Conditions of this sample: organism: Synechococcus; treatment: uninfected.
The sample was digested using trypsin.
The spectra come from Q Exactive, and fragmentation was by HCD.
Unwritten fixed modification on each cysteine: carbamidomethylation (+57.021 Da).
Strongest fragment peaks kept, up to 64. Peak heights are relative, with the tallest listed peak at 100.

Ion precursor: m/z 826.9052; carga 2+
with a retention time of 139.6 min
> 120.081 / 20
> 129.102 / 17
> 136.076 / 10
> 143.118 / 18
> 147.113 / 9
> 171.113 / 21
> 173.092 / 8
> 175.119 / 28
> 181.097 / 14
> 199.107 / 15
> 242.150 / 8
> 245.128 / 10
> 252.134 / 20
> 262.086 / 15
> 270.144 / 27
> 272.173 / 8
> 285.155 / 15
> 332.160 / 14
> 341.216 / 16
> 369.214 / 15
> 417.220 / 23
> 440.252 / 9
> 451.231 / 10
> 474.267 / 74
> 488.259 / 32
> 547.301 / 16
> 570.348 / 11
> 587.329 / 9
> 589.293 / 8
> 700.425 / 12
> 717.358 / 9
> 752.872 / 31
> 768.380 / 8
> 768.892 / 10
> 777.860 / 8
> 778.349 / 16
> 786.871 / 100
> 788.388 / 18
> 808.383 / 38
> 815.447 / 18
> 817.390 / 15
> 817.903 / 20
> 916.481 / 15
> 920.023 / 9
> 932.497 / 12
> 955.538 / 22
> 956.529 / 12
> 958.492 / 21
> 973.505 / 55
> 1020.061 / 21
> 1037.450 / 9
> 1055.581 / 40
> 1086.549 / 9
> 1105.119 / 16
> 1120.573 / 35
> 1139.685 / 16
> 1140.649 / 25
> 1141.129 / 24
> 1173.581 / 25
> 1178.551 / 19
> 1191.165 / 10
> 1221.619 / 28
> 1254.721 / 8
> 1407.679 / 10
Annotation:
Imm-F 120.081
a2 143.118
b2 171.113
y1 175.119
b3 285.155
LVAG internal 341.216
y4 417.220
y5 488.259
y6 587.329
prec-H2O 2+ 817.903
y9 916.481
y10 973.505
y11 1120.573
y12 1221.619
Suggested sequence: GINM(ox)TFGTDLVAGGQR 0.99
Molecular formula: C69H113N21O24S
Precursor error: -1.8 ppm
Backbone bonds with an ion: 10 of 15
Observed mass: 1651.796 Da
Order not fixed by the main ion series: G1-I2, T8-L10, G13-Q15